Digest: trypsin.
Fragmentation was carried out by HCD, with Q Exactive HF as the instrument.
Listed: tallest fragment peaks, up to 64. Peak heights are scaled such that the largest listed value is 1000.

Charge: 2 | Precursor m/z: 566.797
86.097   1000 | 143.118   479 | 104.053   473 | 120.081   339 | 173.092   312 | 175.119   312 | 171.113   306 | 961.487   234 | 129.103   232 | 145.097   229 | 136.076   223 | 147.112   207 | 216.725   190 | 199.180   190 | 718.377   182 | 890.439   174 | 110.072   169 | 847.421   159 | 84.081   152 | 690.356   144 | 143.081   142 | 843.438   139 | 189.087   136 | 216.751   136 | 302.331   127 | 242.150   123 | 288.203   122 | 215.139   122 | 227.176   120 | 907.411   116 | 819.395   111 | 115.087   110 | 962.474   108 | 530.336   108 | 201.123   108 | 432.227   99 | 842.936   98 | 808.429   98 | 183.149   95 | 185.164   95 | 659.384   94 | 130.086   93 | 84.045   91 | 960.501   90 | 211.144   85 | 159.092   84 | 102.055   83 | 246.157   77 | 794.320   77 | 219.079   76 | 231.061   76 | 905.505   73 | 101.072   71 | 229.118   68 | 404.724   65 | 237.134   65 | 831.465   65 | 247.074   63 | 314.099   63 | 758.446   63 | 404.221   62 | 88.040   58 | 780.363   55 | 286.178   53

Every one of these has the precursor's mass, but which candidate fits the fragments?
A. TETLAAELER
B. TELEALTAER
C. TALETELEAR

C fits best. Ion types: b and y; matched: 1 for A, 1 for B and 7 for C.

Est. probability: 99%
Marked peaks: 175.12 (y1); 246.16 (y2); 718.38 (y6); 847.42 (y7); 960.50 (y8); 173.09 (b2); 286.18 (b3); 145.10 (a2); 84.05 (Imm-E-18); 86.10 (Imm-L/I); 102.06 (Imm-E)